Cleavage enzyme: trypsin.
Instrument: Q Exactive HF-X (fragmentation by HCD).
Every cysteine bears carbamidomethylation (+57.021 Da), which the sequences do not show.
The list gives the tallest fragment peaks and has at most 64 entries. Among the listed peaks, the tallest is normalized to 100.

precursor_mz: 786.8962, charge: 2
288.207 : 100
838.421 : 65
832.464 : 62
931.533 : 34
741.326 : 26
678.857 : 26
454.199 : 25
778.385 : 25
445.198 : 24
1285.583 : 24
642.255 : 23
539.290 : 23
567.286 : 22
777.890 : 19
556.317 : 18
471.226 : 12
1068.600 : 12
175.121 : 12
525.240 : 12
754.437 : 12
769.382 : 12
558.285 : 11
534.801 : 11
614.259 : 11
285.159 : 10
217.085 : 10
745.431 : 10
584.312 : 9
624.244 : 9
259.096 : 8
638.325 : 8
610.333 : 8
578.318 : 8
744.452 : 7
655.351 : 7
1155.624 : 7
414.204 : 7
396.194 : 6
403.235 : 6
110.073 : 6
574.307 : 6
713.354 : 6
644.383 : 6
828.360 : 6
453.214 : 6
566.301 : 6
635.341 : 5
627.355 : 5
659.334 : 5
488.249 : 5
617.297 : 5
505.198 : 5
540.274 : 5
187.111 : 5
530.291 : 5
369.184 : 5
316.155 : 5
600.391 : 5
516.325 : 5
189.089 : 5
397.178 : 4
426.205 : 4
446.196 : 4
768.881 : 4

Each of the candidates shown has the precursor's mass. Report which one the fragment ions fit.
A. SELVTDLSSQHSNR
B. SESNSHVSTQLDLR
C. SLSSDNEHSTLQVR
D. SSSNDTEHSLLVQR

Pick B, SESNSHVSTQLDLR. Count the b and y ions that match: 4 for A, 19 for B, 1 for C and 1 for D.

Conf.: secure
Ion assignments: 288.207 = y2, 832.464 = y7, 931.533 = y8, 741.326 = b7, 678.857 = y12++, 778.385 = precursor-NH3++, 1285.583 = b12, 642.255 = b6, 777.890 = precursor-H2O++, 1068.600 = y9, 175.121 = y1, 534.801 = y9++, 614.259 = a6, 217.085 = b2, 745.431 = y6, 624.244 = b6-H2O, 578.318 = y10++, 1155.624 = y10, 403.235 = y3, 110.073 = immonium H, 644.383 = y5, 828.360 = b8, 635.341 = y11++, 627.355 = y5-NH3, 505.198 = b5, 187.111 = internal-VS, 516.325 = y4, 189.089 = a2